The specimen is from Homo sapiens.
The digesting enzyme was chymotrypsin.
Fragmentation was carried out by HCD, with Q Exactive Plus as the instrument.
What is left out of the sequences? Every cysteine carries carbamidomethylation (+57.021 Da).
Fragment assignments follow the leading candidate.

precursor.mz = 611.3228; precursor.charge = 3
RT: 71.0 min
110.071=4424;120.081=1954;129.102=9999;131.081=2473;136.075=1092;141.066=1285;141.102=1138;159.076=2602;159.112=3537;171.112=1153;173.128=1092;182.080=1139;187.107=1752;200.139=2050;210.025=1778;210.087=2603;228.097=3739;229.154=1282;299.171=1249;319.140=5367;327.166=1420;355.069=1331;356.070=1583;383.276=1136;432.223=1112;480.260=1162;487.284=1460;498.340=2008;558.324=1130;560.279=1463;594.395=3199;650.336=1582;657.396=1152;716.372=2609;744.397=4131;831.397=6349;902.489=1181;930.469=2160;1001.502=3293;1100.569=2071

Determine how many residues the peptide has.
Length: 18 residues.

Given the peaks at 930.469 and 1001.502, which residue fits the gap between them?
gap=71.033; residue=alanine (A); residue mass=71.037

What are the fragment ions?
110.071: H immonium | 131.081: a2 | 136.075: Y immonium | 141.066: b2-H2O | 159.076: b2 | 159.112: int(SV-CO) | 171.112: int(VA) | 182.080: y1 | 187.107: int(SV) | 200.139: int(AK) | 228.097: b3-H2O | 319.140: y2 | 327.166: b4-H2O | 432.223: y3 | 560.279: y4 | 716.372: y6 | 744.397: y14²⁺ | 831.397: y7 | 902.489: b10 | 930.469: y8 | 1001.502: y9 | 1100.569: y10

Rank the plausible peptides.
GTSVTSAKVAVN[Deamidated]GVQLHY
Confidence in the match: confident
Alternatives: nothing close

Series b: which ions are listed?
b2 and b10.